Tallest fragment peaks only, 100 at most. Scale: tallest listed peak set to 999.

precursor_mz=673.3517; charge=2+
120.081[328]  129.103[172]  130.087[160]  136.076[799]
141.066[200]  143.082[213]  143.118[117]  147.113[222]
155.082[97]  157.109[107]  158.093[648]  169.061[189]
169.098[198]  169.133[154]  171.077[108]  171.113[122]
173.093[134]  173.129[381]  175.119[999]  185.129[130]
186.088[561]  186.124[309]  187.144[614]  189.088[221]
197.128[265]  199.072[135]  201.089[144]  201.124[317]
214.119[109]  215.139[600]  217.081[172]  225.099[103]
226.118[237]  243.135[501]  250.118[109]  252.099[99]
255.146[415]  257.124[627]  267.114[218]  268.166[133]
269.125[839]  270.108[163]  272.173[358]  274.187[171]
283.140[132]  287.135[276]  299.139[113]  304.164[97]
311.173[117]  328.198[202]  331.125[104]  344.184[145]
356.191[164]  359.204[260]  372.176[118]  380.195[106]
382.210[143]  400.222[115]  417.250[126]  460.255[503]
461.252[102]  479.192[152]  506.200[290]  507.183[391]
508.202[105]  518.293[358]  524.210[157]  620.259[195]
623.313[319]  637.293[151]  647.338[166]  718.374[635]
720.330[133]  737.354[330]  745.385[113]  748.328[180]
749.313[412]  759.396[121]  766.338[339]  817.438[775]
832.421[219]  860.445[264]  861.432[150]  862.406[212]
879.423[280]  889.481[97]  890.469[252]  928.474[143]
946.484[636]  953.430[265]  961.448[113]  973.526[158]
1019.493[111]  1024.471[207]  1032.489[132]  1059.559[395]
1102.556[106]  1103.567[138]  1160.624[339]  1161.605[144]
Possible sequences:
  NATLEVAETLER [99%]
Modified residues: none
Elemental formula: C56H96N16O22
Theoretical neutral mass: 1344.6885 Da
Precursor mass error: +0.3 ppm
Share of listed intensity explained: 31%
Backbone bonds with an ion: 10 of 11
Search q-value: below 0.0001
Taxon: Proteus mirabilis
Neutral mass: 1344.689 Da
Stretches of unproven order: N1-A2
Ions assigned: y1 (175.119); b3-H2O (269.125); y7 (817.438); a2 (158.093); y8 (946.484); y6 (718.374); b2 (186.088); y9 (1059.559); y4 (518.293); y10 (1160.624); b3 (287.135); b2-NH3 (169.061); y5 (647.338); b3-NH3 (270.108); int TLE (344.184); y8-H2O (928.474); b4-H2O (382.210); y3 (417.250); b4 (400.222); y1-H2O (157.109); y2 (304.164)

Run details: The study's record names Candida albicans and Proteus mirabilis HI4320. The sample: strain: HI4320; medium: KBM cell culture medium; treatment: none (unconditioned medium); time: 5 h. Enzyme: trypsin. Which instrument? Q Exactive HF.